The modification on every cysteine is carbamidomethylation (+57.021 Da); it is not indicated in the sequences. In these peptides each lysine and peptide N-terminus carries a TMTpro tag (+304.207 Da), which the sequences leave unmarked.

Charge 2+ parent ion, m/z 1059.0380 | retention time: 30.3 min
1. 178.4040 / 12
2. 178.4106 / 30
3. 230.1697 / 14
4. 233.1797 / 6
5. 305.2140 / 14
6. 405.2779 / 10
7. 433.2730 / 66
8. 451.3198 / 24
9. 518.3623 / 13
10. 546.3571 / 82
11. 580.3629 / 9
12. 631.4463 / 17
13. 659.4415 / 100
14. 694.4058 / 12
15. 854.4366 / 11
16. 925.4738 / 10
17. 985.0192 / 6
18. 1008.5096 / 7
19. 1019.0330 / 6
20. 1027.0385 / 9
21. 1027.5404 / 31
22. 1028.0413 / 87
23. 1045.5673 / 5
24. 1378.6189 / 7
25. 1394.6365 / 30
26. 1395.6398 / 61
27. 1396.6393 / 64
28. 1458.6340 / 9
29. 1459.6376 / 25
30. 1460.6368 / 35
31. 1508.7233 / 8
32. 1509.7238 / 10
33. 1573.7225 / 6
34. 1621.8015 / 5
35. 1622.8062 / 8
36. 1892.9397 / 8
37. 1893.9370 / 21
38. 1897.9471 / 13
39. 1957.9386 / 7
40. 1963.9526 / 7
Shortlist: {"QLLPCEM(+15.99)ACNEK": "99%"}
Mods: oxidation on M7 | Molecular formula: C76[13C]14H151N19[15N]4O28S3 | Monoisotopic mass: 2116.0612 Da | Matched intensity: 47% | Cleavages seen: 9 of 11 | Species: Homo sapiens | Observed mass: 2116.061 Da
Matched peaks: y1 (451.3198), y2 (580.3629), y3 (694.4058), y4 (854.4366), y5 (925.4738), y9 (1458.6340), b1 (433.2730), b2 (546.3571), b3 (659.4415), b6 (1045.5673), y6-CH4SO (1008.5096), y9-CH4SO (1394.6365), a1 (405.2779), a2 (518.3623), a3 (631.4463), precursor-CH4SO^2+ (1027.0385), cleaved tag (305.2140)

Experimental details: Origin (species): Homo sapiens. The sample: strain: HCT116; material: cell lysate; extract: soluble fraction after 48-58 °C heat gradient; multiplexed treatments: water control, O-acetyl-ADP-ribose, ADP-ribose, nicotinamide, NAD, AMP (1 mM each). Protein cleavage by trypsin. Tandem mass spectra were obtained on Orbitrap Fusion Lumos by means of HCD fragmentation.